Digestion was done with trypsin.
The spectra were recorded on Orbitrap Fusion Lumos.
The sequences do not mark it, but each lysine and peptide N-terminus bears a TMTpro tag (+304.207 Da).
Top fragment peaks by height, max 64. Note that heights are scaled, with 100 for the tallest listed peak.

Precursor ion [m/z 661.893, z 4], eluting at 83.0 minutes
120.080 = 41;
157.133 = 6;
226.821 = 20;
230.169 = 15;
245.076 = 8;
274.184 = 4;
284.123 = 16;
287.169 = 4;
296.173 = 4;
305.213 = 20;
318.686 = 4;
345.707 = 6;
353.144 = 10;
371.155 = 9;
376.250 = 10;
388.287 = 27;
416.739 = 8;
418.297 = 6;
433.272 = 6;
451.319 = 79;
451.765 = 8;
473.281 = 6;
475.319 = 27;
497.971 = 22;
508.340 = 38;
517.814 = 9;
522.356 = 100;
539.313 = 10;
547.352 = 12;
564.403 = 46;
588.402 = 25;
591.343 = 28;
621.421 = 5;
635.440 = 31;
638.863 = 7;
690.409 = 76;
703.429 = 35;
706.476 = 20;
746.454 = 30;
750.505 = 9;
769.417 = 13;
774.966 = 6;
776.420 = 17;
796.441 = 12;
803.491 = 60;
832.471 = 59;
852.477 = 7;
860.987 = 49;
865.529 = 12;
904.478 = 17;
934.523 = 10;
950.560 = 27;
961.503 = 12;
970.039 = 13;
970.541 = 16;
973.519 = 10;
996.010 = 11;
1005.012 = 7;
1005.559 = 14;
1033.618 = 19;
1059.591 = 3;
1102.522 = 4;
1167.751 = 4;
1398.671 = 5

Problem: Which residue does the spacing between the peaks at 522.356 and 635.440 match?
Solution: The gap is 113.084, which matches leucine or isoleucine (L/I), residue mass 113.084.

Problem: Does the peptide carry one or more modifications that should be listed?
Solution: Modifications to report: none.

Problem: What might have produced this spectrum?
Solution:
1. AVLDELNKGGDFAALAK [high, 99%]

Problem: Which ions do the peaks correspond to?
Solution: 522.356 y2, 451.319 y1, 832.471 b5, 860.987 b11++, 120.080 imm. F, 703.429 b4, 635.440 y3, 746.454 b8++, 475.319 b2, 588.402 b3, 305.213 tag ion, 706.476 y4, 970.541 b13++ isotope, 1005.559 b14++, 970.039 b13++, 547.352 internal NK, 934.523 b12++, 376.250 b1, 245.076 internal DE, 852.477 b11-NH3++, 774.966 b9++, 1059.591 b7
Probably mixed in: QTGVIFPADSVKL, charge 3, m/z 661.73; its peaks: 564.403 y2, 591.343 b3, 690.409 b4, 750.505 y4, 803.491 b5, 865.529 y5, 950.560 b6, 1033.618 y7